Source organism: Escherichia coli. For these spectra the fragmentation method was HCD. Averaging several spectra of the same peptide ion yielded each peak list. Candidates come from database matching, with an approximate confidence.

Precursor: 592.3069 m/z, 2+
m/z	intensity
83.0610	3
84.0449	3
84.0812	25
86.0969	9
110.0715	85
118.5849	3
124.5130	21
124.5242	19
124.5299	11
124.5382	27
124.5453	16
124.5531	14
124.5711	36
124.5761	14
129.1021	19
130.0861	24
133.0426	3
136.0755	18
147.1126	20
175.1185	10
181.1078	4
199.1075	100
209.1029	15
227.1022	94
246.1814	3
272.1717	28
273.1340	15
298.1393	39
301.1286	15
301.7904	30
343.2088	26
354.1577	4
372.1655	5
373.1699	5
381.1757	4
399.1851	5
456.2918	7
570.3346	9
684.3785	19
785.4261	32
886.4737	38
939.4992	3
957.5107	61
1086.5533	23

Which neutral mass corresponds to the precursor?
1182.599 Da, where the mass equals 2 times (m/z − 1.00728).

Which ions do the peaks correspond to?
84.0449  E-H2O immonium
86.0969  L/I immonium
175.1185  y1
199.1075  a2
227.1022  b2
272.1717  y2
298.1393  b3
343.2088  y3
381.1757  b4-H2O
399.1851  b4
456.2918  y4
570.3346  y5
684.3785  y6
785.4261  y7
886.4737  y8
939.4992  y9-H2O
957.5107  y9
1086.5533  y10

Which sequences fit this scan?
PEATTNNIAPR, 99%